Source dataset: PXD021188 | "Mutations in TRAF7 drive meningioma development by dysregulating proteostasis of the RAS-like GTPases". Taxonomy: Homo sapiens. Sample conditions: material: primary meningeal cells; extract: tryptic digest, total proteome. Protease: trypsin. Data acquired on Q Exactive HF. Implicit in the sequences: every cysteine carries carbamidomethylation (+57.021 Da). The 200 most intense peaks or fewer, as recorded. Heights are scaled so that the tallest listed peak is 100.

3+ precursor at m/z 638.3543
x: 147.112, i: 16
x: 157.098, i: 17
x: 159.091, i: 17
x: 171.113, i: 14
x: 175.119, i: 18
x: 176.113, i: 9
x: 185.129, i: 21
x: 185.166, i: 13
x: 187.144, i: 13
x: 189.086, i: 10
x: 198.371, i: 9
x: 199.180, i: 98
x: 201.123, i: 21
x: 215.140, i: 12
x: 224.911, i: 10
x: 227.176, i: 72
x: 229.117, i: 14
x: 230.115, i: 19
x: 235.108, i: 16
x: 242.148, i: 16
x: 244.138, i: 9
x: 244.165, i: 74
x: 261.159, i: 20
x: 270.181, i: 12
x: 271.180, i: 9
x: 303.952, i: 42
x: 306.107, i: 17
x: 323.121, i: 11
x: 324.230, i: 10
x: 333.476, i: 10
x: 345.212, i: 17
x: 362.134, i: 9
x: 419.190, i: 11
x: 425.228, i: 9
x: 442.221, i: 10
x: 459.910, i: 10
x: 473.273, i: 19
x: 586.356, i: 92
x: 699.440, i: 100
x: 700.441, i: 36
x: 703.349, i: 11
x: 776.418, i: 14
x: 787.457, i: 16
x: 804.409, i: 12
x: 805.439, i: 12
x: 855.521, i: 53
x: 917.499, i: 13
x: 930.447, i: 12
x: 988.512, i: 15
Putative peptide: LLYDTFSAFGVILQTPK
Confidence: 0.99
PTMs: none
Formula: C92H141N19O25
Calculated mass: 1912.0346 Da
Error: +3.4 ppm
Protein: Splicing factor 3B subunit 4 (SF3B4, Q15427)
Protein positions: 115-131
Observed mass: 1912.041 Da
Order not fixed by the main ion series: Y3-F9, G10-V11
Matched peaks:
y(1)	147.112
internal GV	157.098
a(2)	199.180
b(2)	227.176
internal QT	230.115
internal FS	235.108
internal LQ	242.148
y(2)	244.165
internal GVI	270.181
y(3)	345.212
y(4)	473.273
y(5)	586.356
y(6)	699.440
y(6) isotope	700.441
y(8)	855.521